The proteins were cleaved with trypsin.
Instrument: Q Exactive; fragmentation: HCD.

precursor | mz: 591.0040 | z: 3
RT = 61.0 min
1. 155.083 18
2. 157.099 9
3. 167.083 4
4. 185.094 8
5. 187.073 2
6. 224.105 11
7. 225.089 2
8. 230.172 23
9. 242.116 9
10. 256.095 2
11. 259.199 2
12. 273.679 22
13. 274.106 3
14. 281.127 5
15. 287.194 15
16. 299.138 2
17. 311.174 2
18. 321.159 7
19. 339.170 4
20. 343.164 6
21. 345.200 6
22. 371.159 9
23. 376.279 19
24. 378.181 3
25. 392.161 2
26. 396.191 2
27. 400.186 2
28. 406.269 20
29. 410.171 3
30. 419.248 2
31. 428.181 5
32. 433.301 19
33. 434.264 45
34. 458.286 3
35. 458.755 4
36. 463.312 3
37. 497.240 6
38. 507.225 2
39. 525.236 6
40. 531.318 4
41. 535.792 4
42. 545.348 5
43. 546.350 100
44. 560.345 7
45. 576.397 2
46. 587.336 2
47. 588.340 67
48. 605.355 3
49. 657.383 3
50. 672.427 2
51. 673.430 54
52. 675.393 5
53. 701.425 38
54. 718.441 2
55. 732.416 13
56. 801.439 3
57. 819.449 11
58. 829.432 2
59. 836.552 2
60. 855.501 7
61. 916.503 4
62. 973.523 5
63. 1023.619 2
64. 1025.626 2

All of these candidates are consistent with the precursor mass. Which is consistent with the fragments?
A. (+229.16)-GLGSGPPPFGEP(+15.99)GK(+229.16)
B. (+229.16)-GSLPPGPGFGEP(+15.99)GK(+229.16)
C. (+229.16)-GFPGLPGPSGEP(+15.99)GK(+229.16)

Answer: C

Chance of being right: 0.90
Fragment assignments: 376.279 [y(1)], 433.301 [y(2)], 546.350 [y(3)], 273.679 [y(3)++], 675.393 [y(4)], 732.416 [y(5)], 819.449 [y(6)], 916.503 [y(7)], 458.755 [y(7)++], 973.523 [y(8)], 535.792 [y(9)++], 287.194 [b(1)], 434.264 [b(2)], 531.318 [b(3)], 588.340 [b(4)], 701.425 [b(5)], 855.501 [b(7)], 657.383 [y(4)-H2O], 801.439 [y(6)-H2O], 259.199 [a(1)], 406.269 [a(2)], 560.345 [a(4)], 673.430 [a(5)], 155.083 [int PG], 157.099 [int PS-CO], 167.083 [int PS-H2O], 185.094 [int PS], 187.073 [int GE], 224.105 [int GPS-H2O], 242.116 [int GPS], 256.095 [int SGE-H2O], 274.106 [int SGE], 299.138 [int GPSG], 339.170 [int PGPS], 371.159 [int PSGE], 396.191 [int PGPSG], 525.236 [int PGPSGE], 230.172 [intact tag]